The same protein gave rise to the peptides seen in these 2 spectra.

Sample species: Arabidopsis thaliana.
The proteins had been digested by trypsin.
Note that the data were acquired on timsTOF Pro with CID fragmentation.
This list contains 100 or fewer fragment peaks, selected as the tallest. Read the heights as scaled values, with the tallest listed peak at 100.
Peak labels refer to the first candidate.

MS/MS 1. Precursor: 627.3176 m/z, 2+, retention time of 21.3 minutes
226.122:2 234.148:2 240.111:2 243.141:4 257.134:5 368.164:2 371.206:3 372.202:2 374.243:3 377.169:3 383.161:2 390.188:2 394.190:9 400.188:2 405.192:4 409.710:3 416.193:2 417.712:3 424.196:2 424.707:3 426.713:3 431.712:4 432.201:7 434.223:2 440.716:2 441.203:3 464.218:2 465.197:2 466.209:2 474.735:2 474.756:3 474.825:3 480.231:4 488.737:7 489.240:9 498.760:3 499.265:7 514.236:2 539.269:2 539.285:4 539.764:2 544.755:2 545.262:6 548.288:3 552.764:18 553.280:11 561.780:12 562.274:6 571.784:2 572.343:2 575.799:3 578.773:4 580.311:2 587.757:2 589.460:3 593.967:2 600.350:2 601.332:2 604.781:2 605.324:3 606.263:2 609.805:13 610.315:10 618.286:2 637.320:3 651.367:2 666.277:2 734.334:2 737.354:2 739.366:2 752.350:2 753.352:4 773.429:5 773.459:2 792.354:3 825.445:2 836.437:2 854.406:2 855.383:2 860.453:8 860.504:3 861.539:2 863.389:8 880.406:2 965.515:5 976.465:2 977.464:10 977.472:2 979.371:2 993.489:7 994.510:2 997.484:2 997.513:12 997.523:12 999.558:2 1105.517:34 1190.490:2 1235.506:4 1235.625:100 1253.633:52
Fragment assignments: 773.429: y(7), 860.453: y(8) +S, 997.513: y(9) +H, 499.265: y(9) 2+, 394.190: b(3) +QQH, 637.320: b(5) +SR, 752.350: b(6) +D, 405.192: b(7) 2+ +G, 880.406: b(8) +A, 440.716: b(8) 2+, 993.489: b(9) +L, 561.780: b(10) 2+ +E, 734.334: b(6)-H2O, 368.164: b(6)-NH3 2+, 792.354: b(7)-NH3, 863.389: b(8)-NH3, 432.201: b(8)-NH3 2+, 976.465: b(9)-NH3, 488.737: b(9)-NH3 2+, 1105.517: b(10)-NH3, 552.764: b(10)-H2O 2+, 1253.633: parent, 416.193: int. SRDG, 977.472: b(9)-NH3 isotope
Best hit: QQHSRDGALEL
Confidence: 99%

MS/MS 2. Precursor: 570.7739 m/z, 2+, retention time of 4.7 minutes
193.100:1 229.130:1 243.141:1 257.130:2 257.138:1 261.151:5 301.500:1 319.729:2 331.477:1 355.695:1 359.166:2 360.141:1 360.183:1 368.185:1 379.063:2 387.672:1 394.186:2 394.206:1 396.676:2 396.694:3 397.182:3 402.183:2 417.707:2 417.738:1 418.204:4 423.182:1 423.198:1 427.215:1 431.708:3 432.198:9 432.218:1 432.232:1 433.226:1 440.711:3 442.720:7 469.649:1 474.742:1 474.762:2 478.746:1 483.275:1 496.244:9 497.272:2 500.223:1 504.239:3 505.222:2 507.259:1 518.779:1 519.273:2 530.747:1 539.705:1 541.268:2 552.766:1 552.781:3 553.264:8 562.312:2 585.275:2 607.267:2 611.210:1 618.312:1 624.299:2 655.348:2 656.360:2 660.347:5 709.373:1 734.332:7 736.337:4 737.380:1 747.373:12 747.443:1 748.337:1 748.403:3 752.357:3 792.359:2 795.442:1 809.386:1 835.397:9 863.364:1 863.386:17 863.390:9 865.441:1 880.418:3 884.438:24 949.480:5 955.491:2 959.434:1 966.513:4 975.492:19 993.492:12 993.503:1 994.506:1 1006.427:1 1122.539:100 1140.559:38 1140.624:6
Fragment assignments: 261.151: y(2) +LE, 504.239: y(5) +DGA, 660.347: y(6) +R, 747.373: y(7) +S, 884.438: y(8) +H, 442.720: y(8) 2+, 257.130: b(2) +QQ, 394.186: b(3) +H, 752.357: b(6) +SRD, 809.386: b(7) +G, 880.418: b(8) +A, 440.711: b(8) 2+, 993.492: b(9) +L, 243.141: y(2)-H2O, 734.332: b(6)-H2O, 792.359: b(7)-NH3, 396.676: b(7)-NH3 2+, 863.386: b(8)-NH3, 431.708: b(8)-H2O 2+, 432.198: b(8)-NH3 2+, 975.492: b(9)-H2O, 229.130: a(2), 1140.559: parent
Best hit: QQHSRDGALE
Confidence: 99%

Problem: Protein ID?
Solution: Complement C3 (C3, Q2UVX4, Bos taurus).